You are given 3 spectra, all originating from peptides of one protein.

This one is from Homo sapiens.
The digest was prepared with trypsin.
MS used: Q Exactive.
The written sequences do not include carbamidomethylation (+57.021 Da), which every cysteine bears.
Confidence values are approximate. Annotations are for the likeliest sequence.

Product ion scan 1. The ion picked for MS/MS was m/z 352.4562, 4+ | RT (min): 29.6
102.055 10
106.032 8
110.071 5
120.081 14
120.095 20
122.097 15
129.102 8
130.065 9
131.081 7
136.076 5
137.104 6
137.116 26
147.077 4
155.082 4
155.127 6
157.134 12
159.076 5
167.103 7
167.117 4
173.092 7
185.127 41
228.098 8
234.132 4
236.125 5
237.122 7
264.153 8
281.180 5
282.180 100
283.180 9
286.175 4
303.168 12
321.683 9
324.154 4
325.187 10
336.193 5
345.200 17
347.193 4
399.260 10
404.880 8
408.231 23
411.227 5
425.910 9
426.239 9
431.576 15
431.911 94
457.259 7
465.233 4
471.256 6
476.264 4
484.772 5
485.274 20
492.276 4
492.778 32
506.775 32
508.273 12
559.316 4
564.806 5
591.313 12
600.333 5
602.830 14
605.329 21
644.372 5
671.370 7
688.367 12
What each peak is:
- 102.055: immonium E
- 131.081: int AS-CO
- 157.134: a2
- 159.076: int AS
- 167.117: b2-H2O
- 185.127: b2
- 282.180: y2
- 303.168: y5++
- 324.154: int PPE
- 325.187: int ASR(+10)
- 408.231: b11+++
- 411.227: y3
- 431.911: y11+++
- 476.264: y8-H2O++
- 485.274: y8++
- 508.273: y4
- 559.316: y9-H2O++
- 605.329: y5
- 688.367: int PTR(+10)PPE
Candidate: LASR(+10)PTR(+10)PPEPR(+10)
Chance of being right: 99%

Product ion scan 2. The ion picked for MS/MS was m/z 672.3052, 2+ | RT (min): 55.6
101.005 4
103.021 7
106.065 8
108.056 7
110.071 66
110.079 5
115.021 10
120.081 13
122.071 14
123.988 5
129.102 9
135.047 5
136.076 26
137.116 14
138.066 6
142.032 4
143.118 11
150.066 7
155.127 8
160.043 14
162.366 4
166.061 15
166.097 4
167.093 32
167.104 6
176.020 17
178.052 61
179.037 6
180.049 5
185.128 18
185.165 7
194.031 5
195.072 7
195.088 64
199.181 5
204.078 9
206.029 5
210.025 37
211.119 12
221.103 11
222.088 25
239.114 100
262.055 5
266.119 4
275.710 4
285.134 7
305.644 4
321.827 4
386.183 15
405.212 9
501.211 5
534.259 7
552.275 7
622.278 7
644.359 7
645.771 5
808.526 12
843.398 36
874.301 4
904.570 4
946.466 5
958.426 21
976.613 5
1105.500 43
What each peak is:
- 110.071: immonium H
- 120.081: immonium F
- 136.076: immonium Y
- 185.128: y1
- 211.119: a2
- 221.103: b2-H2O
- 239.114: b2
- 285.134: int HF
- 386.183: b3
- 405.212: y3
- 501.211: b4
- 552.275: y4
- 843.398: y6
- 958.426: y7
- 1105.500: y8
Candidate: THFDYQFGYR(+10)
Chance of being right: 99%

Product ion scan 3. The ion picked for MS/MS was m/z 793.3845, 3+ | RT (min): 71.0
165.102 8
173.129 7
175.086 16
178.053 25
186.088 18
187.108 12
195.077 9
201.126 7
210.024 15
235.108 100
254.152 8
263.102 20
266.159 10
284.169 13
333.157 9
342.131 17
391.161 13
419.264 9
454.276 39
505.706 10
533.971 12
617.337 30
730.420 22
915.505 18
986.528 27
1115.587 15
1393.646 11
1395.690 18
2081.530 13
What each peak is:
- 186.088: int GQ
- 235.108: a2
- 263.102: b2
- 266.159: y2-H2O
- 284.169: y2
- 391.161: b3
- 454.276: y4
- 617.337: y5
- 730.420: y6
- 915.505: y8
- 986.528: y9
- 1115.587: y10
Candidate: DFQEETVK(+8)DYEAGQLYGLEK(+8)
Chance of being right: 99%

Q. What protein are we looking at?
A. La-related protein 1 (LARP1, Q6PKG0).

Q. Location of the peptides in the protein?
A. LASRPTRPPEPR (268-279), THFDYQFGYR (357-366), DFQEETVKDYEAGQLYGLEK (973-992).

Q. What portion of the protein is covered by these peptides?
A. 42 of 1096 residues, which is 4%.